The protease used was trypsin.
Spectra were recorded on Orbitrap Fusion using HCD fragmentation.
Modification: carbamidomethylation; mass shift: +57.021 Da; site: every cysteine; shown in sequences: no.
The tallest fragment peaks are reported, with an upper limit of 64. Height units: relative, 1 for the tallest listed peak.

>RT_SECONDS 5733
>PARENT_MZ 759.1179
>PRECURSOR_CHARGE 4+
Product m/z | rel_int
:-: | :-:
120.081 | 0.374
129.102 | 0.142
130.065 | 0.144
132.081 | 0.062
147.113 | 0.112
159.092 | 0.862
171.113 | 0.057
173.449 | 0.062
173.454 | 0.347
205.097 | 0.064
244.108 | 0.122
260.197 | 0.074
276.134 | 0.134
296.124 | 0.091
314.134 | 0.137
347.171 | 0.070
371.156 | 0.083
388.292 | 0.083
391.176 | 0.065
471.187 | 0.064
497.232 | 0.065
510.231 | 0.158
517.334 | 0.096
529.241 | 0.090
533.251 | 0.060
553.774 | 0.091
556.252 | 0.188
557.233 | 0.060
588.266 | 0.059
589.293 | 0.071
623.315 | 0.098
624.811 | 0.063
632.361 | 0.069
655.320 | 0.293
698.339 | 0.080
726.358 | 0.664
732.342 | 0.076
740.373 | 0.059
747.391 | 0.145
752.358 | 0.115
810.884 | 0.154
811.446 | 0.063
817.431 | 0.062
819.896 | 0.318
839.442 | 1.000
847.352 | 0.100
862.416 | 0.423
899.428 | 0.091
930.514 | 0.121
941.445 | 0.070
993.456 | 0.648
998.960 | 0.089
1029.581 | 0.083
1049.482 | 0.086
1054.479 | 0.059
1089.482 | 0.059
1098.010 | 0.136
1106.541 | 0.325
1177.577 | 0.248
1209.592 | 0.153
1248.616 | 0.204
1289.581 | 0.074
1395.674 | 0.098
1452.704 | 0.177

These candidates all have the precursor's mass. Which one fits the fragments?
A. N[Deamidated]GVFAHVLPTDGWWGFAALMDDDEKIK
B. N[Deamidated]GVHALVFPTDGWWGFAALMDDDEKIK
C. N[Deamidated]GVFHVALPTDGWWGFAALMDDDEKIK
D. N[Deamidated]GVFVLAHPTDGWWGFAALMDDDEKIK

C: N[Deamidated]GVFHVALPTDGWWGFAALMDDDEKIK. The matched b and y ions number 27 for A, 27 for B, 29 for C and 26 for D.

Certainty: 90%
Annotated peaks:
immonium F: 120.081
y1-H2O+: 129.102
y1+: 147.113
immonium W: 159.092
int(VA): 171.113
int(GF): 205.097
int(GW): 244.108
y2+: 260.197
int(GFA): 276.134
int(PTD-H2O): 296.124
int(PTD): 314.134
int(GFAA): 347.171
int(PTDG): 371.156
y3+: 388.292
int(WGF): 391.176
y8++: 497.232
y4+: 517.334
y9++: 553.774
b5+: 556.252
int(PTDGW): 557.233
y10++: 589.293
y11++: 624.811
y5+: 632.361
b6+: 655.320
b13++: 698.339
b7+: 726.358
y19+++: 732.342
y6+: 747.391
b15-H2O++: 810.884
a8+: 811.446
b15++: 819.896
b8+: 839.442
y7+: 862.416
y16++: 941.445
y8+: 993.456
y17++: 998.960
y18++: 1049.482
y19++: 1098.010
y9+: 1106.541
y10+: 1177.577
b12+: 1209.592
y11+: 1248.616
b13+: 1395.674
y13+: 1452.704